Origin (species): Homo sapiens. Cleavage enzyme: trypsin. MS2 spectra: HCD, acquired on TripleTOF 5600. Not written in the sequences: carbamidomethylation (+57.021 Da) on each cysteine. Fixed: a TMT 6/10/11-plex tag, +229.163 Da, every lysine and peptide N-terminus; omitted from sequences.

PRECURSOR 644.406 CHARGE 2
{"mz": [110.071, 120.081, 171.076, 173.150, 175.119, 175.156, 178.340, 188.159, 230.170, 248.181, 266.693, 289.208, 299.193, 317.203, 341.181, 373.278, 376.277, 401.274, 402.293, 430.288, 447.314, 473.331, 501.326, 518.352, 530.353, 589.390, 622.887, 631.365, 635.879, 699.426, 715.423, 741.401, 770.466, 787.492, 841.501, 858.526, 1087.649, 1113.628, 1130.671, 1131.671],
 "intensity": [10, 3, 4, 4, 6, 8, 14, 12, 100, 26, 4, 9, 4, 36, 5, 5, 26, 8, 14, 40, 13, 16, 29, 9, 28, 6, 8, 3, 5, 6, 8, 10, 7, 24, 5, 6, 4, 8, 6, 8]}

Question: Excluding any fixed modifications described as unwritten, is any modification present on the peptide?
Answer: Negative.

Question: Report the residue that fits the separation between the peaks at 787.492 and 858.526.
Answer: The gap is 71.034, which matches alanine (A), residue mass 71.037.

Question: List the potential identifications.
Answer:
1. SLAPTAAAK (prob. 0.99)

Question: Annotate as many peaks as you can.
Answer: 230.170 cleaved tag | 289.208 a1 | 317.203 b1 | 341.181 internal-APTA | 376.277 y1 | 402.293 a2 | 430.288 b2 | 447.314 y2 | 473.331 a3 | 501.326 b3 | 518.352 y3 | 589.390 y4 | 699.426 b5 | 770.466 b6 | 787.492 y6 | 841.501 b7 | 858.526 y7

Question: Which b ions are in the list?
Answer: b1, b2, b3, b5, b6 and b7.

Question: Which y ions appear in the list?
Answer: y1, y2, y3, y4, y6 and y7.